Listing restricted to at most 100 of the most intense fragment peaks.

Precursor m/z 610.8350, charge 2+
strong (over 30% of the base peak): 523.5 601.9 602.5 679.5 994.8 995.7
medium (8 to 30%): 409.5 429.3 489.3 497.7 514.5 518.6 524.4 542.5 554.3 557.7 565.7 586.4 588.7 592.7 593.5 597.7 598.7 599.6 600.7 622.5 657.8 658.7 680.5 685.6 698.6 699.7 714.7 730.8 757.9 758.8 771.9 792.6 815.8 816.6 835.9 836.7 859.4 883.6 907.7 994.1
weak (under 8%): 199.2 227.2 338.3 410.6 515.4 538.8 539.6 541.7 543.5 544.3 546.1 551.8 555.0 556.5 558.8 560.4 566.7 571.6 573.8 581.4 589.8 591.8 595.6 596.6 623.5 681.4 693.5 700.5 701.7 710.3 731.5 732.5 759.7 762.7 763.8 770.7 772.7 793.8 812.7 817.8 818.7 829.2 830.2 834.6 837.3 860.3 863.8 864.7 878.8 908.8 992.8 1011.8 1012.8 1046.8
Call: LLSDLGVNAYR, confident
PTMs: none; Matched intensity: 46%; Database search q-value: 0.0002; Neutral mass: 1219.655 Da; Order not shown by the fragments: none
Marked peaks: y2 (338.3); y3 (409.5); y3 isotope (410.6); b4 (429.3); a5 (514.5); y4 (523.5); y4 isotope (524.4); b5 (542.5); b5 isotope (543.5); b6-H2O (581.4); prec-H2O 2+ (601.9); y5 (622.5); y5 isotope (623.5); y6 (679.5); y6 isotope (680.5); b7 (698.6); y7 (792.6); y7 isotope (793.8); b8 (812.7); b9 (883.6); y8 (907.7); y8 isotope (908.8); y9 (994.8); y9 isotope (995.7); b10 (1046.8)

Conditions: The sample was obtained from Selaginella moellendorffii. The sample: run type: fraction series; material: green tissue; extract: native protein extract, size exclusion chromatography; fraction: SEC fraction 23. Proteins were subjected to digestion with trypsin. These spectra were measured on Orbitrap Fusion Lumos. Fragments were measured at unit resolution, so match them within 0.5 m/z.